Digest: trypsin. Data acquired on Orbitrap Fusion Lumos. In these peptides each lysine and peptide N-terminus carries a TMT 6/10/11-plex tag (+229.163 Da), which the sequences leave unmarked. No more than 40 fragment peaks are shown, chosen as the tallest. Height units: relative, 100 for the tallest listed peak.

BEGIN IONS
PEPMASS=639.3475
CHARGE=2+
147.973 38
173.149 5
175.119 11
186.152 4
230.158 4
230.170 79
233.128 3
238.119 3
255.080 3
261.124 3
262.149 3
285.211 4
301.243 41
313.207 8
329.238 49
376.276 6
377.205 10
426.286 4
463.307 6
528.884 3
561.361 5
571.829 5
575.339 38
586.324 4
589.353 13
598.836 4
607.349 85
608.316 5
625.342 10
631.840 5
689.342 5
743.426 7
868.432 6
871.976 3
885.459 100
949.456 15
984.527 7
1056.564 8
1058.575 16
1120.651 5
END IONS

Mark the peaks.
175.12 y1; 689.34 y6; 949.46 y8; 329.24 b1; 426.29 b2; 589.35 b3; 743.43 b5; 625.34 y6-CH4SO; 885.46 y8-CH4SO; 301.24 a1; 561.36 a3; 607.35 p-CH4SO 2+; 230.17 intact tag

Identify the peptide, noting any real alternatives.
VPYPGM(ox)VNR
Confidence: secure
Other candidates: none close

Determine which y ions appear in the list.
y1, y6 and y8.

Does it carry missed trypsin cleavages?
None present.

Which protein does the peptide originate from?
Tyrosine-protein kinase Yes (YES1, Q28923), residues 467 to 475 (shared; other genes: 1).